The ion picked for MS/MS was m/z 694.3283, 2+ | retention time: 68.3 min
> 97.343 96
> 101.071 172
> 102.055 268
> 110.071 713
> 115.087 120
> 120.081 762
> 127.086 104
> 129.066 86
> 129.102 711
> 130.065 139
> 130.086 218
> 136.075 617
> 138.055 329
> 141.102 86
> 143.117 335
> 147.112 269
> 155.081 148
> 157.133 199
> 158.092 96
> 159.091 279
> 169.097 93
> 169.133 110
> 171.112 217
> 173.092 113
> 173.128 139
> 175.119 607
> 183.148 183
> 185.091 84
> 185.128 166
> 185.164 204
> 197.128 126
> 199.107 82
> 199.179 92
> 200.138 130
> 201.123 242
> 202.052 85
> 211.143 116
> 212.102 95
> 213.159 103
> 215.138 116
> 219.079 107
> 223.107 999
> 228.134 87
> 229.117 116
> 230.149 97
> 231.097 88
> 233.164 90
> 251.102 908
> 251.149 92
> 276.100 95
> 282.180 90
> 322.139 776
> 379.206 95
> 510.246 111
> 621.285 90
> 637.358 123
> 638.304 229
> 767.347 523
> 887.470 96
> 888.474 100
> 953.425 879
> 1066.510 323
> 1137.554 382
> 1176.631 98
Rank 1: SYALWEQMGFR
Probability correct: 99%
Modifications: none
Chemical formula: C64H90N16O17S
Error: +2.2 ppm
Share of listed intensity explained: 55%
Cleavages seen: 8 of 10
Residues the ladder does not order: S1-Y2, G9-F10
Ions assigned: 175.119 [y1] | 379.206 [y3] | 510.246 [y4] | 638.304 [y5] | 767.347 [y6] | 953.425 [y7] | 1066.510 [y8] | 1137.554 [y9] | 251.102 [b2] | 322.139 [b3] | 158.092 [y1-NH3] | 621.285 [y5-NH3] | 223.107 [a2] | 157.133 [internal AL-CO] | 185.128 [internal AL] | 101.071 [imm Q] | 102.055 [imm E] | 120.081 [imm F] | 136.075 [imm Y] | 159.091 [imm W]

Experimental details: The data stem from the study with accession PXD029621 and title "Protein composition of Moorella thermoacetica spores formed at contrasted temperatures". Species: Moorella thermoacetica ATCC 39073. The study asks how sporulation temperature affects the structure and protein composition of Moorella thermoacetica spores. Spores were produced at the optimal (55 °C) or low-limit (45 °C) temperature, and total spore protein extracts were compared by label-free shotgun proteomics on three biological replicates per temperature. Recorded for this sample: strain: ATCC 39073; material: spores; treatment: sporulation at 55 °C; medium: meat liver agar; extract: total spore protein extract. The proteins were cleaved with trypsin. The peptide ions were fragmented by HCD; the mass spectrometer was Exactive Plus.